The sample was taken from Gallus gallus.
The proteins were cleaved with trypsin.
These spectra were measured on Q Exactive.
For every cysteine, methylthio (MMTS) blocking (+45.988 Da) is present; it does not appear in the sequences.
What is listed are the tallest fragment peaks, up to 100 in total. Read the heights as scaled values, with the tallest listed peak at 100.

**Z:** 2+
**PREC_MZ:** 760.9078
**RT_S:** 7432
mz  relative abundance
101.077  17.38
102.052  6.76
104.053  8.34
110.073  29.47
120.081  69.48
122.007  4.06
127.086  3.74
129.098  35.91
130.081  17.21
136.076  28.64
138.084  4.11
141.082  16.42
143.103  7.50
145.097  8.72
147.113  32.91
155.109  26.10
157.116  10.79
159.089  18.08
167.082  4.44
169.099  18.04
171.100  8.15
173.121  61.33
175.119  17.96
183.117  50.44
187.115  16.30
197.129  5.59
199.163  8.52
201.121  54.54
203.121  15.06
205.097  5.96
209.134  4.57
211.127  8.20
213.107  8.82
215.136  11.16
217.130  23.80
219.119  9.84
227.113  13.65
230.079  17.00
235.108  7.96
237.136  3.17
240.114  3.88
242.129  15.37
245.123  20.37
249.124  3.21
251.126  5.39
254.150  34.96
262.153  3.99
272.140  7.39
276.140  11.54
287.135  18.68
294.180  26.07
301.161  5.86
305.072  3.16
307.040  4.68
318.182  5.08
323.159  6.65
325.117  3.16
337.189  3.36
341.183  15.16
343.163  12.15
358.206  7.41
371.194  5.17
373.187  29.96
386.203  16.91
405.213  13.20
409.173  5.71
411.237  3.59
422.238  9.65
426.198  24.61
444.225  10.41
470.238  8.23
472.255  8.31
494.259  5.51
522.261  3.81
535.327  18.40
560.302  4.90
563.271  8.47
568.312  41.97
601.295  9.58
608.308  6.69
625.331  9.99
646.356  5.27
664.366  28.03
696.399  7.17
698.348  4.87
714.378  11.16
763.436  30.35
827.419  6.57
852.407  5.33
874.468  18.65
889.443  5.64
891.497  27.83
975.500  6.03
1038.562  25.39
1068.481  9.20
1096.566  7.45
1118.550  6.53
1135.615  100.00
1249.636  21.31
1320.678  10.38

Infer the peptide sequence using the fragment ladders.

In neutral form, the 2+ precursor at m/z 760.9078 has a mass of 1519.801 Da.

y ions in order from the C-terminus, measured from water plus a proton (19.018):
y1 147.113: +128.095 = K
y2 294.180: +147.067 = F
y3 422.238: +128.058 = Q
y4 535.327: +113.089 = L/I
y5 664.366: +129.039 = E
y6 763.436: +99.070 = V
y7 891.497: +128.061 = Q
y8 1038.562: +147.065 = F
y9 1135.615: +97.053 = P
y11 1320.678: +185.063 = possibly A + N, or G + Q (order not shown)
The gap from the last y ion to the whole peptide (MH+) is 200.13, which corresponds to possibly L/I + S, or T + V (order not shown)

For the b series, read from the N-terminus and start from a proton (1.007):
b2 201.121: +200.114 = possibly L/I + S, or T + V (order not shown)
b4 386.203: +185.082 = possibly A + N, or G + Q (order not shown)

Reading, N- to C-terminus: [200.114][185.082]PFQVELQFK (unresolved stretches are given as masses). Each L may be isoleucine.

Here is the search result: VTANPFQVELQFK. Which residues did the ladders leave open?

Gap 200.114 -> VT (200.116)
Gap 185.082 -> AN (185.080)
The peptide's calculated mass is 1519.803 Da.

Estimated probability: 99%
Explained peaks: 1135.62 is y9, 120.08 is immonium F, 201.12 is b2, 568.31 is y9^2, 254.15 is b3-H2O, 147.11 is y1, 763.44 is y6, 373.19 is internal PFQ, 664.37 is y5, 891.50 is y7, 294.18 is y2, 1038.56 is y8, 287.14 is internal TAN, 874.47 is y7-NH3, 535.33 is y4, 386.20 is b4, 405.21 is y3-NH3, 714.38 is internal PFQVEL, 1320.68 is y11, 625.33 is y10^2, 422.24 is y3, 601.30 is internal PFQVE, 472.26 is internal PFQV, 358.21 is a4, 646.36 is y5-H2O, 371.19 is internal ELQ